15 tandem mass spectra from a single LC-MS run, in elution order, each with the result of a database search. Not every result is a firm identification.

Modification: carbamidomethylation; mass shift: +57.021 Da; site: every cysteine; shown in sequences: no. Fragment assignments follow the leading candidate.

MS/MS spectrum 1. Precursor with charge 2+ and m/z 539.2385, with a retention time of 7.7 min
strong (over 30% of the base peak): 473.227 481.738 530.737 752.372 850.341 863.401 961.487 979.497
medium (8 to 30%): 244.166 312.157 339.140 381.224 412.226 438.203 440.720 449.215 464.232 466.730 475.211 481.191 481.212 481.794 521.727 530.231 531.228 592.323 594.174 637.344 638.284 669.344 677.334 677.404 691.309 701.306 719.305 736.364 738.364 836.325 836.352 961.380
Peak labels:
  530.74 prec-NH3++
  836.33 y7+
  738.36 y7-H3PO4+
  530.23 prec-H2O++
  475.21 y8++
  312.16 b3-NH3+
  381.22 y3+
  244.17 y2+
ID: QLSSNS[+79.9663]HPK
Certainty: 50%
Also possible: QLSS[+79.9663]NSHPK - 25%; QLS[+79.9663]SNSHPK - 20%
Organism: Homo sapiens

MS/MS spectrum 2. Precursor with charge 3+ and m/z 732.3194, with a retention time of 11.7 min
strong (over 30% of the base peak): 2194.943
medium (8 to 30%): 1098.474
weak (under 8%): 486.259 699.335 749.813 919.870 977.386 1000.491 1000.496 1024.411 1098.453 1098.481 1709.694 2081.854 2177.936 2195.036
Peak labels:
  2194.94 prec+
  977.39 y16++
  1709.69 y14+
  2081.85 y17+
  919.87 y15++
  486.26 b4+
ID: IKDEPDNAQEY[+79.9663]SHGQQQK
Certainty: 55%
Also possible: IKDEPDNAQEYS[+79.9663]HGQQQK - 5%

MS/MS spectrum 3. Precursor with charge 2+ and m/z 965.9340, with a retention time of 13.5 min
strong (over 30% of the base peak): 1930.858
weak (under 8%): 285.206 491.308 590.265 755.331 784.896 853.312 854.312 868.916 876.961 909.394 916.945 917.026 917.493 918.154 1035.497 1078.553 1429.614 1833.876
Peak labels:
  1930.86 prec+
  916.95 prec-H3PO4++
  755.33 b6-H3PO4+
  285.21 b2+
  853.31 b6+
  1078.55 y10+
ID: RKHS[+79.9663]PS[+79.9663]PPPPTPTESR
Certainty: 60%
Also possible: none in contention

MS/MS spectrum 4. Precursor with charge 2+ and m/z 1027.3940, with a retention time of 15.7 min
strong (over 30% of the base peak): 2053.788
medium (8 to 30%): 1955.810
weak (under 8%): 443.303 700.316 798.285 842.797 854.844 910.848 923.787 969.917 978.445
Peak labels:
  2053.79 prec+
  443.30 y4+
  854.84 y14++
  798.29 y13++
  910.85 y15-NH3++
ID: SEEIS[+79.9663]ESES[+79.9663]EETNAPKK
Certainty: 10%
Also possible: SEEIS[+79.9663]ESESEET[+79.9663]NAPKK - 10%; SEEIS[+79.9663]ES[+79.9663]ESEETNAPKK - 10%; SEEISES[+79.9663]ES[+79.9663]EETNAPKK - 10%

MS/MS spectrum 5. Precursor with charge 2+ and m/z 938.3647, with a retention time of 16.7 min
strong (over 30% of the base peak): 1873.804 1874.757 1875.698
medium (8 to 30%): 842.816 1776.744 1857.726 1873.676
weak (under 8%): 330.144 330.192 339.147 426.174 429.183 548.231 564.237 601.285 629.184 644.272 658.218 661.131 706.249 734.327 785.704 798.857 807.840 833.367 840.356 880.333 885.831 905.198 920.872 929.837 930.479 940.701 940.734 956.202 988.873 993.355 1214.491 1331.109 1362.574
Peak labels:
  1875.70 prec+
  426.17 b5+
  1214.49 b13-H3PO4+
  330.14 y3+
  564.24 y5+
  339.15 b4+
  929.84 prec-NH3++
  885.83 b17++
ID: GGHSSVSTES[+79.9663]ESSSFHSS
Certainty: 25%
Also possible: GGHSSVSTESESS[+79.9663]SFHSS - 20%; GGHSSVSTESES[+79.9663]SSFHSS - 15%; GGHSSVS[+79.9663]TESESSSFHSS - 15%

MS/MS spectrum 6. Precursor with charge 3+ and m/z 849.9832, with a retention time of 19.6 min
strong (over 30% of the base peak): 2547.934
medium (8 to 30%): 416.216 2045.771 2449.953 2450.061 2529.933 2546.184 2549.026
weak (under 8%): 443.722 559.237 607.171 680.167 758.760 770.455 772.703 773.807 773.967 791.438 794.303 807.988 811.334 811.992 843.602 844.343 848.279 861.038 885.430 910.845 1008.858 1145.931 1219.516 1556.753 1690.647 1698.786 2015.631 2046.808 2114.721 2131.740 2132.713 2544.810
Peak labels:
  2547.93 prec+
  2045.77 y18+
  416.22 y4+
  885.43 y9+
  2132.71 b18+
  1690.65 y15+
  2114.72 b18-H2O+
  2015.63 b17-H2O+
  758.76 y14-H2O++
ID: EEDEPEERS[+79.9663]GDET[+79.9663]PGSEVPGDK
Certainty: 45%
Also possible: EEDEPEERSGDET[+79.9663]PGS[+79.9663]EVPGDK - 10%

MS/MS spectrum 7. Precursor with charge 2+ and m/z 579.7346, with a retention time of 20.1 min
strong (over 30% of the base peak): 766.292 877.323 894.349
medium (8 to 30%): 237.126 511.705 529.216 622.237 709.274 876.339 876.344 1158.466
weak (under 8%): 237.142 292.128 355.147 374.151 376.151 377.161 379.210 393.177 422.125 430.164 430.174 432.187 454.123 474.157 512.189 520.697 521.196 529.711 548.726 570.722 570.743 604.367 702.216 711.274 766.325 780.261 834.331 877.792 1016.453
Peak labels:
  766.29 y6+
  877.32 y7-NH3+
  894.35 y7+
  1158.47 prec+
  876.34 y7-H2O+
  237.13 a2+
  622.24 y4+
  709.27 y5+
  529.22 y8++
  379.21 y3+
  393.18 b3+
  520.70 y8-NH3++
  292.13 internal YQ
  570.72 prec-H2O++
  432.19 b4-H2O+
  780.26 b6+
  376.15 b3-NH3+
ID: TYQGSY[+79.9663]GFR
Certainty: 99%
Also possible: none in contention
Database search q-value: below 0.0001
Organism: Homo sapiens
Residues the ladder does not order: G7-R9

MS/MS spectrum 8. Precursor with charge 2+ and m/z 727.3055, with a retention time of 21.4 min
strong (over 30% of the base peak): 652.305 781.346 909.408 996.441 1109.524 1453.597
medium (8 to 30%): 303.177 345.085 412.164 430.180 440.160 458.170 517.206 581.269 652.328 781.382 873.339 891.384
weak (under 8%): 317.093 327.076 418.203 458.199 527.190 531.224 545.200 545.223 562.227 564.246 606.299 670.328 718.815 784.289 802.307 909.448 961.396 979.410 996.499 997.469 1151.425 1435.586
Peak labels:
  996.44 y8+
  781.35 y6+
  1109.52 y9+
  652.31 y5+
  1453.60 prec+
  909.41 y7+
  581.27 y4+
  440.16 b3-H2O+
  345.09 b2+
  458.17 b3+
  891.38 y7-H2O+
  873.34 b7+
  517.21 a4+
  303.18 y2+
  430.18 a3+
  802.31 b6+
  527.19 b4-H2O+
  979.41 y8-NH3+
  545.20 b4+
  317.09 a2+
  418.20 y3+
  784.29 b6-H2O+
  327.08 b2-H2O+
  1151.43 b9+
  564.25 y4-NH3+
ID: Y[+79.9663]TISQEAYDQR
Certainty: 99%
Also possible: none in contention
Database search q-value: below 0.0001
Organism: Homo sapiens
Residues the ladder does not order: Y1-T2, Q10-R11

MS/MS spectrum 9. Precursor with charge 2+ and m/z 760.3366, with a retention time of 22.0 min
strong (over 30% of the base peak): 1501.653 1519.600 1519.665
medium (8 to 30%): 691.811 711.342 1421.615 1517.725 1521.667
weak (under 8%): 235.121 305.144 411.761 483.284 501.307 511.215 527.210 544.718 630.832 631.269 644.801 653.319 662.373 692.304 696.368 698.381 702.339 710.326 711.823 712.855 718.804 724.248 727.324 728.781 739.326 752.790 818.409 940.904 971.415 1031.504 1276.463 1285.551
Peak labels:
  1519.67 prec+
  711.34 prec-H3PO4++
  691.81 y12++
  1285.55 y11+
  1031.50 y9+
  235.12 b2+
ID: HPSS[+79.9663]PECLVSAQK
Certainty: 50%
Also possible: HPS[+79.9663]SPECLVSAQK - 35%; HPSSPECLVS[+79.9663]AQK - 5%
Organism: Homo sapiens

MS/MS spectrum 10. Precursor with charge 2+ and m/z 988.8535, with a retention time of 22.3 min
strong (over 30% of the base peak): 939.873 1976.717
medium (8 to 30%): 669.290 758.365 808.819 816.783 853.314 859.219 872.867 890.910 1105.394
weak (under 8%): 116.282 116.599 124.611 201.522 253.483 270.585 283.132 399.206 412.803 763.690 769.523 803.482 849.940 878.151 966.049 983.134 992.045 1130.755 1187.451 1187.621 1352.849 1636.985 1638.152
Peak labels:
  1976.72 prec+
  939.87 prec-H3PO4++
  669.29 b6+
  758.37 y6+
ID: DLTHSDS[+79.9663]ESS[+79.9663]LHMSDR
Certainty: 15%
Also possible: DLTHSDS[+79.9663]ES[+79.9663]SLHMSDR - 10%; DLTHSDSES[+79.9663]S[+79.9663]LHMSDR - 10%

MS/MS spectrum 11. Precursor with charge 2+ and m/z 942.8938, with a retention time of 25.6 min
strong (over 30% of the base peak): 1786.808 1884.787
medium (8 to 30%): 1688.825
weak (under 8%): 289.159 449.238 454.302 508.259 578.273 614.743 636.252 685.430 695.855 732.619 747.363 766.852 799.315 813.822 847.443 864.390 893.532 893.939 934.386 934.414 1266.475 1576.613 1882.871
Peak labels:
  1884.79 prec+
  934.39 prec-NH3++
  799.32 b7-H3PO4+
  289.16 y2+
  636.25 b6-H3PO4+
  1266.48 b10+
  747.36 y6+
ID: S[+79.9663]VSRGS[+79.9663]YQLQAQMNR
Certainty: 25%
Also possible: SVS[+79.9663]RGS[+79.9663]YQLQAQMNR - 25%; SVS[+79.9663]RGSY[+79.9663]QLQAQMNR - 15%; S[+79.9663]VSRGSY[+79.9663]QLQAQMNR - 10%

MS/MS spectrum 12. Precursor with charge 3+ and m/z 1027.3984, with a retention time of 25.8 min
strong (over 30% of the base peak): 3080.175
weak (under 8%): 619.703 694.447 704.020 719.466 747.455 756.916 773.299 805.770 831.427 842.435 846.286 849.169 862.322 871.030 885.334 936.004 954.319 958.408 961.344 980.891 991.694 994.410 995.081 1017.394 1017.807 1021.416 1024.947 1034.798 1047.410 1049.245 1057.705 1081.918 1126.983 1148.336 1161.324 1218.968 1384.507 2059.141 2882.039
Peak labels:
  3080.18 prec+
  2882.04 y24+
  961.34 y24+++
  1218.97 y21++
  1017.39 y18++
  1047.41 b8+
ID: VVDY[+79.9663]SQFQESDDADEDY[+79.9663]GRDSGPPTK
Certainty: 30%
Also possible: VVDYS[+79.9663]QFQESDDADEDY[+79.9663]GRDSGPPTK - 10%; VVDY[+79.9663]SQFQESDDADEDYGRDS[+79.9663]GPPTK - 5%

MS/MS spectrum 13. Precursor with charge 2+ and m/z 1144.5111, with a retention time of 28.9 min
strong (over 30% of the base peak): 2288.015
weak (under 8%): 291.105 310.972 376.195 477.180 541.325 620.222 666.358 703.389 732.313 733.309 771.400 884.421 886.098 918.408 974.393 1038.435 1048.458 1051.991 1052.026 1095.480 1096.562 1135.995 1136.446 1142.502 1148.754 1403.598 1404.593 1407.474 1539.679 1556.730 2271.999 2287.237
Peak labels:
  2288.02 prec+
  376.20 y3+
  732.31 y5+
  974.39 y17++
  918.41 y7+
  1556.73 b15+
  1095.48 b11-NH3+
  666.36 b7-H2O+
  1136.00 prec-NH3++
  1539.68 b15-NH3+
  1038.44 y18++
  771.40 b8+
ID: VLQAQGSSDPEEESVLY[+79.9663]SNR
Certainty: 85%
Also possible: none in contention
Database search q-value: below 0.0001
Organism: Homo sapiens
Residues the ladder does not order: V1-L2, A4-S8, D9-E13, S14-V15, L16-Y17, S18-R20

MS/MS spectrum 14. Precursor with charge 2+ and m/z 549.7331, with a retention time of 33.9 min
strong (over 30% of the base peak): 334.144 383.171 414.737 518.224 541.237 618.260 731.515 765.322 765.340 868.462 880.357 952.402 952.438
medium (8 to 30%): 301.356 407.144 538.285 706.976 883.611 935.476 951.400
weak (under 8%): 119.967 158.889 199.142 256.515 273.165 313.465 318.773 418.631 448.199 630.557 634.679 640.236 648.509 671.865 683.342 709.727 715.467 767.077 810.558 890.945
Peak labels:
  765.34 y5+
  880.36 y6+
  618.26 y4+
  383.17 y5++
  334.14 b3+
  951.40 y7+
ID: FADFTVY[+79.9663]R
Certainty: 85%
Also possible: none in contention
Organism: Homo sapiens
Residues the ladder does not order: T5-R8

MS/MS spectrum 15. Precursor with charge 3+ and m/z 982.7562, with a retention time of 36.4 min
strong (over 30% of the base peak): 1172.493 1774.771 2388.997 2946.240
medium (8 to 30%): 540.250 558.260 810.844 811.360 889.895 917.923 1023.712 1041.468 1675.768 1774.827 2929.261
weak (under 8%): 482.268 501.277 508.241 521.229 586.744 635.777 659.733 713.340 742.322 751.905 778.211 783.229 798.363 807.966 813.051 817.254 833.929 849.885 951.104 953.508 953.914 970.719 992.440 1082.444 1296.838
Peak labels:
  1774.77 y17+
  2946.24 prec+
  2389.00 y22+
  1172.49 b10+
  558.26 b5+
  540.25 b5-H2O+
  1041.47 b9+
  810.84 y15++
  798.36 y8-H2O+
  501.28 y5+
  713.34 y14-H3PO4++
  1082.44 y20++
ID: MPETVPQEEMPGPPLNSES[+79.9663]GEEAPTGR
Certainty: 70%
Also possible: MPETVPQEEMPGPPLNS[+79.9663]ESGEEAPTGR - 10%; MPETVPQEEMPGPPLNSESGEEAPT[+79.9663]GR - 10%
Organism: Homo sapiens

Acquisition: The sample was sourced from Homo sapiens. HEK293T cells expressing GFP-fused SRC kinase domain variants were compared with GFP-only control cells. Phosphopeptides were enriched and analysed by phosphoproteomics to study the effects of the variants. Recorded for this sample: strain: HEK293T; material: cell lysate; extract: TiO2 phosphopeptide enrichment. Protease for the digest: trypsin.